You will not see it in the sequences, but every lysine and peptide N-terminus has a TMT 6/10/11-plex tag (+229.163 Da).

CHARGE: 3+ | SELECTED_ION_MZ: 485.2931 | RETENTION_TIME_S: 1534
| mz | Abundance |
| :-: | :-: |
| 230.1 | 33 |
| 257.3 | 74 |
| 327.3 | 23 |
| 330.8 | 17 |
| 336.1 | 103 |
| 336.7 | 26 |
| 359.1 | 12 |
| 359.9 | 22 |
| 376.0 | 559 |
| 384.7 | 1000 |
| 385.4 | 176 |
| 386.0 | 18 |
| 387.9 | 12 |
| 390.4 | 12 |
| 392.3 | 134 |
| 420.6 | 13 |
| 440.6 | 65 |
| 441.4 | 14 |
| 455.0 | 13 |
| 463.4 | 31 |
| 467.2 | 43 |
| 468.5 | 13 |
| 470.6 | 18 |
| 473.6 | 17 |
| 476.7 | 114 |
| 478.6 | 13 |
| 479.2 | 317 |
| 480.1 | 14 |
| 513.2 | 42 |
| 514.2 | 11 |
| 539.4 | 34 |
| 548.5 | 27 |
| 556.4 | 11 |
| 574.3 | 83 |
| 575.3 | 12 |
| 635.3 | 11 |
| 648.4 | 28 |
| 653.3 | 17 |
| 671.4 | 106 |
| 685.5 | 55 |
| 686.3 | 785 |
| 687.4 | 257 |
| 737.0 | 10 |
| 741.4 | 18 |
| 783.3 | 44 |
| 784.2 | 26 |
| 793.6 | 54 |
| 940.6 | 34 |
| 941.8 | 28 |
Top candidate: IEDVPPPTK
Estimated confidence: 95%
Modified residues: only the fixed ones; Molecular formula: C61[13C]8H114N12[15N]2O19; Monoisotopic mass: 1452.8594 Da; Mass error: -1.3 ppm; Explained intensity: 76%; Bond coverage: 4 of 8; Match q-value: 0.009; Source protein: PAX-interacting protein 1 (PAXIP1, Q6ZW49); Protein positions: 851-859; Taxon: Homo sapiens; Precursor neutral mass: 1452.857 Da; Order not fixed by the main ion series: I1-V4, P7-T8
Ion assignments: 327.3 y4-H2O++, 336.1 y4++, 376.0 y1, 384.7 y5++, 392.3 b5++, 440.6 b6++, 479.2 precursor-H2O+++, 574.3 y3, 575.3 y3 M+1, 671.4 y4, 686.3 b4, 687.4 b4 M+1, 783.3 b5, 784.2 b5 M+1

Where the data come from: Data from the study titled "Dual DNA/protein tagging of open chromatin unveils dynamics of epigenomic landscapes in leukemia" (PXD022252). The sample is from Homo sapiens. The proteins underwent trypsin digestion. The fragmentation method was CID, and the measurements were made on LTQ Orbitrap. Low-resolution MS/MS; allow 0.5 m/z on fragment masses.